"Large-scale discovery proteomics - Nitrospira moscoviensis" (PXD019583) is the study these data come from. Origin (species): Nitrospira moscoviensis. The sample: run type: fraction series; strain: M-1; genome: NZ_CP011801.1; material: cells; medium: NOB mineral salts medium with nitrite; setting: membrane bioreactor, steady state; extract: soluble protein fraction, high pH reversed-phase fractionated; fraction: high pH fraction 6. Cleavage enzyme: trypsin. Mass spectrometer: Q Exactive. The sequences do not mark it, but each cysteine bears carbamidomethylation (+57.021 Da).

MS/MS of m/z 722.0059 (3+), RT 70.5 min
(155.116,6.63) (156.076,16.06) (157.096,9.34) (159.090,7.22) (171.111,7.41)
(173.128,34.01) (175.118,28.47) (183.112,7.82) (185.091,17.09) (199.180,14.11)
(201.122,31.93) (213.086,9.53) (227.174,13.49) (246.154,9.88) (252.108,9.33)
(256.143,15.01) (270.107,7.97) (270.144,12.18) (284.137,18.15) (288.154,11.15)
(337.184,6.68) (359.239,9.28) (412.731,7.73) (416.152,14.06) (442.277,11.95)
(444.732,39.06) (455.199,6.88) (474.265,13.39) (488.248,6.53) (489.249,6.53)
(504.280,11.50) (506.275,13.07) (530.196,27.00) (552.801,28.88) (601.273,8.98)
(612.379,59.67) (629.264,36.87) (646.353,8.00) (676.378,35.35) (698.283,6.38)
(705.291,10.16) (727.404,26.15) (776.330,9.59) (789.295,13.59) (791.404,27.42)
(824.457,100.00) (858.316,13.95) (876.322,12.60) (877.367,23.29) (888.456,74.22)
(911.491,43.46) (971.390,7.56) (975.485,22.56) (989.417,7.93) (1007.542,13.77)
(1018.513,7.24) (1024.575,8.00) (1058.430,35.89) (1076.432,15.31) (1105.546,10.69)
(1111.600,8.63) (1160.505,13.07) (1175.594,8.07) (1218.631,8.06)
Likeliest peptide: YDHNVCSLSLSPDGLM(ox)LAR
P(correct): 0.99
Matched intensity: 66% | Bonds covered: 15 of 18 | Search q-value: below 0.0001 | Taxon: Nitrospira moscoviensis | Precursor neutral mass: 2162.996 Da
Peak identities:
(155.116,6.63)(none) (156.076,16.06)(none) (157.096,9.34)(none) (159.090,7.22)(none) (171.111,7.41)(none)
(173.128,34.01)(none) (175.118,28.47)(y1) (183.112,7.82)(none) (185.091,17.09)(none) (199.180,14.11)(none)
(201.122,31.93)(none) (213.086,9.53)(none) (227.174,13.49)(none) (246.154,9.88)(y2) (252.108,9.33)(none)
(256.143,15.01)(none) (270.107,7.97)(int. PDG) (270.144,12.18)(int. SLS-H2O) (284.137,18.15)(none) (288.154,11.15)(int. SLS)
(337.184,6.68)(none) (359.239,9.28)(y3) (412.731,7.73)(y8-CH4SO²⁺) (416.152,14.06)(b3) (442.277,11.95)(y4-CH4SO)
(444.732,39.06)(y8²⁺) (455.199,6.88)(none) (474.265,13.39)(none) (488.248,6.53)(y9²⁺) (489.249,6.53)(y4-NH3)
(504.280,11.50)(none) (506.275,13.07)(y4) (530.196,27.00)(b4) (552.801,28.88)(none) (601.273,8.98)(a5)
(612.379,59.67)(y6-CH4SO) (629.264,36.87)(b5) (646.353,8.00)(none) (676.378,35.35)(y6) (698.283,6.38)(none)
(705.291,10.16)(none) (727.404,26.15)(y7-CH4SO) (776.330,9.59)(none) (789.295,13.59)(b6) (791.404,27.42)(y7)
(824.457,100.00)(y8-CH4SO) (858.316,13.95)(b7-H2O) (876.322,12.60)(b7) (877.367,23.29)(none) (888.456,74.22)(y8)
(911.491,43.46)(y9-CH4SO) (971.390,7.56)(b8-H2O) (975.485,22.56)(y9) (989.417,7.93)(b8) (1007.542,13.77)(none)
(1018.513,7.24)(none) (1024.575,8.00)(y10-CH4SO) (1058.430,35.89)(b9-H2O) (1076.432,15.31)(b9) (1105.546,10.69)(none)
(1111.600,8.63)(y11-CH4SO) (1160.505,13.07)(none) (1175.594,8.07)(y11) (1218.631,8.06)(none)